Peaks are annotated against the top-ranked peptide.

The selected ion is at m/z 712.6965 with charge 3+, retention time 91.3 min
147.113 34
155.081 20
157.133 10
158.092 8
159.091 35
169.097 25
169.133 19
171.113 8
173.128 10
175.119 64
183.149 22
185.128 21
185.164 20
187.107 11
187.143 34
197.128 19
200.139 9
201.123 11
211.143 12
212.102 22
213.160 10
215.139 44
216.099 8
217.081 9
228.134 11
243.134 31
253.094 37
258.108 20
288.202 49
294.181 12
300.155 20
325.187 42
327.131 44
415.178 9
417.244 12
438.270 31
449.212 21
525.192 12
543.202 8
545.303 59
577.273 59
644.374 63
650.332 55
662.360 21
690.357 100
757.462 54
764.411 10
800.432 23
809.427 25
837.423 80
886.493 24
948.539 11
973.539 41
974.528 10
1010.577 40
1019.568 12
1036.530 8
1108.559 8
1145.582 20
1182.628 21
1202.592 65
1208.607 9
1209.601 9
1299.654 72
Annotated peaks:
mz,ion
175.119,y1+
288.202,y2+
417.244,y3+
545.303,y4+
644.374,y5+
757.462,y6+
886.493,y7+
973.539,y8+
1145.582,y10+
1202.592,y11+
1299.654,y12+
650.332,y12++
253.094,b2+
449.212,b4+
577.273,b5+
690.357,b6+
837.423,b7+
158.092,y1-NH3+
662.360,a6+
809.427,a7+
155.081,internal PG
169.133,internal PV-CO
185.164,internal LV-CO
197.128,internal PV
200.139,internal VQ-CO
212.102,internal PGG
213.160,internal LV
215.139,internal EL-CO
217.081,internal SE
228.134,internal VQ
243.134,internal EL
258.108,internal QE
325.187,internal PVQ
327.131,internal PGGD
438.270,internal PVQL
543.202,internal PGGDSE
Best candidate: DHPVQLFPGGDSELVQELR
Probability: 0.99
Calculated monoisotopic mass: 2135.0647 Da
From protein: AAA+ ATPase domain-containing protein (PANT1444_LOCUS8057, A0A7S0EH16)
Position in protein: 122-140
Organism: Phaeocystis antarctica
Stretches of unproven order: D1-H2, P3-V4, G10-D11

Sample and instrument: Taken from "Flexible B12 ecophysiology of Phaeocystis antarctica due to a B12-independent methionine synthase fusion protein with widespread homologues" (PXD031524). The origin of the sample is Phaeocystis antarctica. The enzyme used for digestion was trypsin. The instrument was Q Exactive.